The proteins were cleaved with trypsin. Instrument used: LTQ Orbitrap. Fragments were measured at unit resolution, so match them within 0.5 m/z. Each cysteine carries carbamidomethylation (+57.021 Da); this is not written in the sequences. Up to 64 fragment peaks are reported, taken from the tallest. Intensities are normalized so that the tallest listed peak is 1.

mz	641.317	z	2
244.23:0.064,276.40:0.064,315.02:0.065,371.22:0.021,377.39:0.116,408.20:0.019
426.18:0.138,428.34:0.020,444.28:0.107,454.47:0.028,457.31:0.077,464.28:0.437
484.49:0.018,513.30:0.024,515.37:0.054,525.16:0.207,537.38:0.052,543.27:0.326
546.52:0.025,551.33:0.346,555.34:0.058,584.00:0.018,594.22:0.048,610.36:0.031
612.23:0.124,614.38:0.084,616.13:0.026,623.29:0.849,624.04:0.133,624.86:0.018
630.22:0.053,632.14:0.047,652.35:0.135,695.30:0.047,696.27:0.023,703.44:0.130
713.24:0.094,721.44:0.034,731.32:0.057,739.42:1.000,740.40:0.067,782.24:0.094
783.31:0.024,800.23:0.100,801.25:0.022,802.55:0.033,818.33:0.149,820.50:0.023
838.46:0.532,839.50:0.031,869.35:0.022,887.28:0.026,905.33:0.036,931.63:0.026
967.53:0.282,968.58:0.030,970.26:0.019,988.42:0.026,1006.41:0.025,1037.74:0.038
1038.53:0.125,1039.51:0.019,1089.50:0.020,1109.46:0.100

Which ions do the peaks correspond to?
377.39: y(3) +TTR, 464.28: y(4) +S, 551.33: y(5) +S, 652.35: y(6) +T, 739.42: y(7) +S, 838.46: y(8) +V, 967.53: y(9) +E, 1038.53: y(10) +A, 1109.46: y(11) +A, 555.34: y(11)++, 244.23: b(3) +TAA, 444.28: b(5) +AE, 543.27: b(6) +V, 630.22: b(7) +S, 731.32: b(8) +T, 818.33: b(9) +S, 905.33: b(10) +S, 1006.41: b(11) +T, 721.44: y(7)-H2O, 820.50: y(8)-H2O, 426.18: b(5)-H2O, 988.42: b(11)-H2O, 1089.50: b(12)-H2O, 515.37: a(6), 703.44: a(8), 740.40: y(7) 13C, 839.50: y(8) 13C, 968.58: y(9) 13C, 1039.51: y(10) 13C

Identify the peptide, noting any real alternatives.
{"TAAAEVSTSSTTR": "99%"}

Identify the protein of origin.
HEAT repeat, putative (Q53K35), residues 14 to 26 (other genes whose proteins hold it: 2).